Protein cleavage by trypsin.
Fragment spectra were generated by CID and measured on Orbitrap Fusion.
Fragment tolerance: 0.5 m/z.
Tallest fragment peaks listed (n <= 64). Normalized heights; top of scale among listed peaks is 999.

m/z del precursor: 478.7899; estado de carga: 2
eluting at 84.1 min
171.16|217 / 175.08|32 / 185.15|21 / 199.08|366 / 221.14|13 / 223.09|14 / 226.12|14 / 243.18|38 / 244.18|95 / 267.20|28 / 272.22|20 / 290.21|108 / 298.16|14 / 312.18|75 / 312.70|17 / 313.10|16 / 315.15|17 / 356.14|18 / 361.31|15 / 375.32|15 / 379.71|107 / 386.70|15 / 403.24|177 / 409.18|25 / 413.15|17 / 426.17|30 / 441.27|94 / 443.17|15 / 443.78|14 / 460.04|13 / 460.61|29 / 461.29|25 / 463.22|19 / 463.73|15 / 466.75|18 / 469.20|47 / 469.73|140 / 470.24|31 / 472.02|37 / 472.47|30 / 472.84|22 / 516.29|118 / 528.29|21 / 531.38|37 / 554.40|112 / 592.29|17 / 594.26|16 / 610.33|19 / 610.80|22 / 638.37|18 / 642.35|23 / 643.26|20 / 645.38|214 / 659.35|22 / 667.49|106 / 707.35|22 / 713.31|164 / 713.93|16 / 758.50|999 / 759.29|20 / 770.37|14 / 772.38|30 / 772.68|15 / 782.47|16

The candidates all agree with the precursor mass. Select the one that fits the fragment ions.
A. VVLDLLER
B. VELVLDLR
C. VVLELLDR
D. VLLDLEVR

VVLELLDR, choice C. b and y ions matched: 7 for A, 6 for B, 13 for C and 6 for D.

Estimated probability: 99%
Peak annotations: [(758.50, "y6"), (199.08, "b2"), (171.16, "a2"), (645.38, "y5"), (403.24, "y3"), (469.73, "prec-H2O(2+)"), (516.29, "y4"), (554.40, "b5"), (290.21, "y2"), (379.71, "y6(2+)"), (667.49, "b6"), (441.27, "b4"), (312.18, "b3"), (175.08, "y1")]